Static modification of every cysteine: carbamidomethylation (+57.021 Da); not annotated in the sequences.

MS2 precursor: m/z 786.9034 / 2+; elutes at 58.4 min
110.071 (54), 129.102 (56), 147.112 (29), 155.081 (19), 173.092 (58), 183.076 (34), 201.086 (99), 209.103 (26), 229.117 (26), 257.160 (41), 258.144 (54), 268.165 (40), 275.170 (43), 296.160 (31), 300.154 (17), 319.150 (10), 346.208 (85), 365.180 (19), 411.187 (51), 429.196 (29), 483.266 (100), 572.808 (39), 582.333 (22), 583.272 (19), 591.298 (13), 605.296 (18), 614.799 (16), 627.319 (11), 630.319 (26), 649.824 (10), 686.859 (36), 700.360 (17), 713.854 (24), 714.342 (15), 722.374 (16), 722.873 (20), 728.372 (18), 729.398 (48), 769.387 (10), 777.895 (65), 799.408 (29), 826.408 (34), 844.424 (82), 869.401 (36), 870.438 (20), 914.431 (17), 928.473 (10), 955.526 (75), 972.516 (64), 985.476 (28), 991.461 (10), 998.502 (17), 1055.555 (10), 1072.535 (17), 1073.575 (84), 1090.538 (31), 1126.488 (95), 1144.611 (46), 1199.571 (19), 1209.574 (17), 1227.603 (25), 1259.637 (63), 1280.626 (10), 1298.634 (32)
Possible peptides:
  EALDATKDFVHAQK (confidence 0.99)
Modified residues: none | Calculated monoisotopic mass: 1571.7944 Da | Error: -1.3 ppm | From protein: ATP synthase subunit b (MEDL_26226, A0A8S3S1F7) | Residues: 192-205 | Taxon: Mytilus edulis | Observed mass: 1571.792 Da
Annotation: y4 483.266, b2 201.086, y3 346.208, y9 1073.575, y7 844.424, prec-H2O++ 777.895, y8 972.516, y11 1259.637, a2 173.092, y1-H2O 129.102, y2-NH3 258.144, Imm-H 110.071, b4-H2O 411.187, y6 729.398, y10 1144.611, y2 275.170, y2-H2O 257.160, y10++ 572.808, y12++ 686.859, b2-H2O 183.076, b12 1298.634, b3-H2O 296.160, b10 1090.538, b4 429.196, y1 147.112, y11++ 630.319, int. LD 229.117, int. HA 209.103, b11 1227.603, b13++ 713.854, y5 582.333, y13++ iso1 722.873, b6-H2O 583.272, b11-H2O++ 605.296, b11-H2O 1209.574, int. ALD 300.154, b10-H2O 1072.535, y13++ 722.374, b9 991.461, b12++ 649.824, y9-H2O 1055.555, b12-H2O 1280.626

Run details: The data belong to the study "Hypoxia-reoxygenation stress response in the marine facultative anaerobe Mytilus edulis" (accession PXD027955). Sample organism: Mytilus edulis. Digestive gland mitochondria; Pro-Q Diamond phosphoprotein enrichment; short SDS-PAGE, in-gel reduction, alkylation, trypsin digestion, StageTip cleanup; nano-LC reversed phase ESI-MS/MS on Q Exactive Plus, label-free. Experimental condition: material: digestive gland mitochondria; extract: phosphoprotein enrichment; treatment: normoxic control. Proteins were cut into peptides with trypsin.